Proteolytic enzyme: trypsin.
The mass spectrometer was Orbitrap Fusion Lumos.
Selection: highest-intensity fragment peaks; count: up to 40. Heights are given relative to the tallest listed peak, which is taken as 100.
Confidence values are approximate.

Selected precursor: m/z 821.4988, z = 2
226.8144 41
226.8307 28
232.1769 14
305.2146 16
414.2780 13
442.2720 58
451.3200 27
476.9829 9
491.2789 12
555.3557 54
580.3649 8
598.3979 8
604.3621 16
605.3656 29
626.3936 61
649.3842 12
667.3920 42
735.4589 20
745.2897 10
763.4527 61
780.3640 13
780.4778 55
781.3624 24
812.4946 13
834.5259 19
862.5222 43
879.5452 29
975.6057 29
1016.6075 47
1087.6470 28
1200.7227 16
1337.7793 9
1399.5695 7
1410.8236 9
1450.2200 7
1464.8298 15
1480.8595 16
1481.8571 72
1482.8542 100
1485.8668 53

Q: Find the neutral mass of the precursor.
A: Neutral mass = 2 × (m/z − 1.00728) = 1640.983 Da.

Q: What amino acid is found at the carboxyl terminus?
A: Residue: lysine (K).

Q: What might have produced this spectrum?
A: (+304.21)-HLAHVLSEK(+304.21), 0.99

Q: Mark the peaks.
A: 305.2146 = tag ion | 414.2780 = a(1)+ | 442.2720 = b(1)+ | 451.3200 = y(1)+ | 555.3557 = b(2)+ | 580.3649 = y(2)+ | 598.3979 = a(3)+ | 626.3936 = b(3)+ | 649.3842 = y(3)-H2O+ | 667.3920 = y(3)+ | 735.4589 = a(4)+ | 763.4527 = b(4)+ | 780.4778 = y(4)+ | 812.4946 = precursor-H2O++ | 834.5259 = a(5)+ | 862.5222 = b(5)+ | 879.5452 = y(5)+ | 975.6057 = b(6)+ | 1016.6075 = y(6)+ | 1087.6470 = y(7)+ | 1200.7227 = y(8)+

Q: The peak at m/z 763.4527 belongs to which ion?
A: That's b(4)+ at m/z 763.4527, in other words the first 4 residues (HLAH), charge 1+.

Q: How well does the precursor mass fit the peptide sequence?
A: m/z calculated: 821.5002. Resulting error: -1.7 ppm.